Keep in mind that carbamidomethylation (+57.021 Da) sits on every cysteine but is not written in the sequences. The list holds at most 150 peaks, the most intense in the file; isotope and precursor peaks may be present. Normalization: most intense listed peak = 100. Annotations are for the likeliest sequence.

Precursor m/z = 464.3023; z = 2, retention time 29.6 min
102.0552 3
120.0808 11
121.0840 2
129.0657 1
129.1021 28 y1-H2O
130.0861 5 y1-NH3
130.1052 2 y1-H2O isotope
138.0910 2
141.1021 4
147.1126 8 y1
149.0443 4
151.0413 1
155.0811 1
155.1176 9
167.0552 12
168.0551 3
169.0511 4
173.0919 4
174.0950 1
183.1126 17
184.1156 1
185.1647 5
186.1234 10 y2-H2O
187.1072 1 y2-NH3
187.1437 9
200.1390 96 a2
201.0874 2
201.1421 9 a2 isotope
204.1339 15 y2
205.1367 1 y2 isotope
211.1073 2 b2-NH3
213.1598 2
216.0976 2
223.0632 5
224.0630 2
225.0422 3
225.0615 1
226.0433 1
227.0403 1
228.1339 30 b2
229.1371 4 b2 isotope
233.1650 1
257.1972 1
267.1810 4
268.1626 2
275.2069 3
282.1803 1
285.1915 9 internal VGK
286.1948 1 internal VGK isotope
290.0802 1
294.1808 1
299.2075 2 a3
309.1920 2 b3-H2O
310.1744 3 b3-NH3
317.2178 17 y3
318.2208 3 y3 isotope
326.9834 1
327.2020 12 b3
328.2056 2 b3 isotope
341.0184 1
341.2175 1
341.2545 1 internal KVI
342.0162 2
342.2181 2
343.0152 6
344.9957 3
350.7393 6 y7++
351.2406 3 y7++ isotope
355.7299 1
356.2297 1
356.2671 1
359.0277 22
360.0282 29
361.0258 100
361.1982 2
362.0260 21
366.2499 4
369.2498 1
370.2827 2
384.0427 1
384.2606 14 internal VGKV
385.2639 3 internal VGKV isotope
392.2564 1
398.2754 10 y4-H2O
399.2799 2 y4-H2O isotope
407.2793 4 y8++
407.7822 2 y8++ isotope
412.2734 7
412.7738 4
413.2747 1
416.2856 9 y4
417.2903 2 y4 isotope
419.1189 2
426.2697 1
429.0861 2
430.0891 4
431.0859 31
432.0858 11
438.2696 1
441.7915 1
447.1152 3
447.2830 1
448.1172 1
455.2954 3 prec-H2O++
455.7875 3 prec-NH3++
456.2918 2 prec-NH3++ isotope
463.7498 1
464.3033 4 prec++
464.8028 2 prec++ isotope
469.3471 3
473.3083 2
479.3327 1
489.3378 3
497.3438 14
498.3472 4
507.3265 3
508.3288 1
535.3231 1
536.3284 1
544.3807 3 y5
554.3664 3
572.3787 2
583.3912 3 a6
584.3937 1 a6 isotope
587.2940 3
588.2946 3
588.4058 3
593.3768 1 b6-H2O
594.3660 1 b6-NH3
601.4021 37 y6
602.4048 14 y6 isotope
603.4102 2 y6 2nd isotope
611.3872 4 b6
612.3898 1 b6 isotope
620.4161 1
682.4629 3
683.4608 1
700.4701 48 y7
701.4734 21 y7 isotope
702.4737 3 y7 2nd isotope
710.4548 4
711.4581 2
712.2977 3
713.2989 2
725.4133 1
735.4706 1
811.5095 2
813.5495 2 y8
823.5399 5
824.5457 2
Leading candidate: NLVGKVIGK - 0.99
Modifications: none
Elemental formula: C42H78N12O11
Calculated mass: 926.5913 Da
Explained intensity: 49%
Cleavages seen: 8 of 8
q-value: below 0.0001
Measured neutral mass: 926.590 Da
Order taken from the database: none

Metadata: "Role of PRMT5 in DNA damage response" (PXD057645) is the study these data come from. Organism of origin: Homo sapiens. For digestion, trypsin was used. The instrument was Orbitrap Exploris 240, and the fragmentation method was HCD.